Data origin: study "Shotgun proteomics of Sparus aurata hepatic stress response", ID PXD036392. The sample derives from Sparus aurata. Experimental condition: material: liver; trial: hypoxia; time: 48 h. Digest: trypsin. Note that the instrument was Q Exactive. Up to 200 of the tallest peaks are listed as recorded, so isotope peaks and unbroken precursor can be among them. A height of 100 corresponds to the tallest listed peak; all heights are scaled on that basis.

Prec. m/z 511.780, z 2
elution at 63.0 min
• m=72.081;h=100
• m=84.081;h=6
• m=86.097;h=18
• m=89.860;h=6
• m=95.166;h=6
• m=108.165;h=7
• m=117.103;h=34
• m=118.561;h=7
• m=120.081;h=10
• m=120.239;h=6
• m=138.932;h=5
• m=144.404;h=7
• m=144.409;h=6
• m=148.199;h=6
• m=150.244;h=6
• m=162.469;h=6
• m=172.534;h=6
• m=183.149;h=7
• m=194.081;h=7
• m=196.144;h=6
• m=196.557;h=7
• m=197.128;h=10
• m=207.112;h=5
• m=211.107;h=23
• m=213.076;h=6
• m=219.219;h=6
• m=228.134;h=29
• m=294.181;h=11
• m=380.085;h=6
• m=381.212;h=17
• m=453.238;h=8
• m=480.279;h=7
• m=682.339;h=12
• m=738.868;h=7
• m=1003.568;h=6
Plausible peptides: {"VQISDVSFK": "99%"}
Modified residues: none | Elemental formula: C46H75N11O15 | Intensity explained: 57% | Residues whose order the peaks leave open: V1-Q2, S4-D5, F8-K9
What each peak is:
ion	m/z
y2	294.181
y3	381.212
y4	480.279
y6	682.339
b2	228.134
y8-H2O^2	453.238
b2-NH3	211.107
imm. V	72.081
imm. K-NH3	84.081
imm. L/I	86.097
imm. F	120.081